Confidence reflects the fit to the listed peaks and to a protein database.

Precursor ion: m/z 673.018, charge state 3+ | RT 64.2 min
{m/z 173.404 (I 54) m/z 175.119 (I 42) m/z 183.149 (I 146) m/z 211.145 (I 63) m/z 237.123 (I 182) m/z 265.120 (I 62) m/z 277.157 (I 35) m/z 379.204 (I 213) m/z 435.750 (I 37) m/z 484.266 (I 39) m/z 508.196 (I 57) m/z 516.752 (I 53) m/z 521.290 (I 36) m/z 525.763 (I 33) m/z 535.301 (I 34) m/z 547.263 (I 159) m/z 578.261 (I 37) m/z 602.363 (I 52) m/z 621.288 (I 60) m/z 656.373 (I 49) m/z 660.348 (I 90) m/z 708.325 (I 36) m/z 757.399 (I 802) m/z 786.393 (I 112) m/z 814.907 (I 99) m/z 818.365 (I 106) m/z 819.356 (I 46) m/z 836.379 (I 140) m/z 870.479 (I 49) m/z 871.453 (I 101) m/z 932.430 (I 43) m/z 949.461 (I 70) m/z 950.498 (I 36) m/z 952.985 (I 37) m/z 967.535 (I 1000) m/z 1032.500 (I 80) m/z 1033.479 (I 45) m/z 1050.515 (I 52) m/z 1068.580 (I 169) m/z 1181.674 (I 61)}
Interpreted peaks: 175.12 y1, 547.26 y4, 660.35 y5, 757.40 y6, 379.20 y6++, 870.48 y7, 435.75 y7++, 967.54 y8, 484.27 y8++, 1068.58 y9, 1181.67 y10, 265.12 b2, 508.20 b4, 621.29 b5, 708.33 b6, 836.38 b7, 949.46 b8, 1050.52 b9, 950.50 y8-NH3, 818.37 b7-H2O, 819.36 b7-NH3, 932.43 b8-NH3, 1032.50 b9-H2O, 1033.48 b9-NH3, 237.12 a2, 183.15 PL-CO internal, 211.15 PL internal
Peptide candidates:
  TYNELSQITPLPIAWDR (almost certain)
Modified residues: none
Chemical formula: C92H141N23O28
Theoretical neutral mass: 2016.0316 Da
Share of listed intensity explained: 84%
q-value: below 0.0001
Measured neutral mass: 2016.032 Da
Cleavage: one end was not made by the enzyme
Order taken from the database: T1-Y2, N3-E4, A14-D16

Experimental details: Sample organism: Ferrimicrobium acidiphilum DSM 19497. Sample conditions: strain: DSM 19497; material: cells. Digestion of the proteins employed trypsin. Fragment spectra were generated by HCD and measured on Orbitrap Fusion.